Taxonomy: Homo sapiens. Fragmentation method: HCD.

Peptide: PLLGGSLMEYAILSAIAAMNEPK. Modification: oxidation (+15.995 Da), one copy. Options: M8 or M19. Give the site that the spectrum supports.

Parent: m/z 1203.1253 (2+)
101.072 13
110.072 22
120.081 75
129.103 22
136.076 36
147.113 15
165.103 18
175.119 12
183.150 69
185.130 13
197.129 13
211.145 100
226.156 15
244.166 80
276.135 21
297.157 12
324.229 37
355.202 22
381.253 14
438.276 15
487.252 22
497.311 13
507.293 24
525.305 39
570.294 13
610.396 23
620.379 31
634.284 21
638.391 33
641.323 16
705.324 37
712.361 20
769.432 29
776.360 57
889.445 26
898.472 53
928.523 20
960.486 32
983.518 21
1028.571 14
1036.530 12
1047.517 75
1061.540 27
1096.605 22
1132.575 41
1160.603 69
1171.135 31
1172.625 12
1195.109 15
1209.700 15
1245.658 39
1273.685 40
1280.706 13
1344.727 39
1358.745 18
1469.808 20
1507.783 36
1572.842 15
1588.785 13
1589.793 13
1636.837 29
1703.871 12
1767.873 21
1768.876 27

Take y(7) at 776.360, y(10) at 1047.517 and y(11) at 1160.603: this evidence fits M19 and not M8. Assigned site M19: PLLGGSLMEYAILSAIAAM[+15.9949]NEPK.

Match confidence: 0.99
Peaks accounted for: b(2) (211.145); y(2) (244.166); y(10) (1047.517); a(2) (183.150); y(11) (1160.603); y(7) (776.360); b(9) (898.472); b(11) (1132.575); y(12) (1273.685); b(6) (525.305); y(13) (1344.727); b(12) (1245.658); y(6) (705.324); b(3) (324.229); y(14) (1507.783); immonium Y (136.076); b(7) (638.391); y(9) (960.486); precursor-CH4SO++ (1171.135); b(7)-H2O (620.379); y(15) (1636.837); b(8) (769.432); y(16) M+1 (1768.876); b(10) (1061.540); y(8) (889.445); b(6)-H2O (507.293); a(7) (610.396); y(11)-CH4SO (1096.605); y(3)-H2O (355.202); y(1)-H2O (129.103); y(4) (487.252); y(5) (634.284); y(10)-CH4SO (983.518); y(16) (1767.873); y(7)-CH4SO (712.361); b(13) (1358.745); y(6)-CH4SO (641.323); b(5) (438.276); y(2)-H2O (226.156); y(1) (147.113); b(4) (381.253); int. AI (185.130); y(5)-CH4SO (570.294); a(6) (497.311); y(16)-CH4SO (1703.871)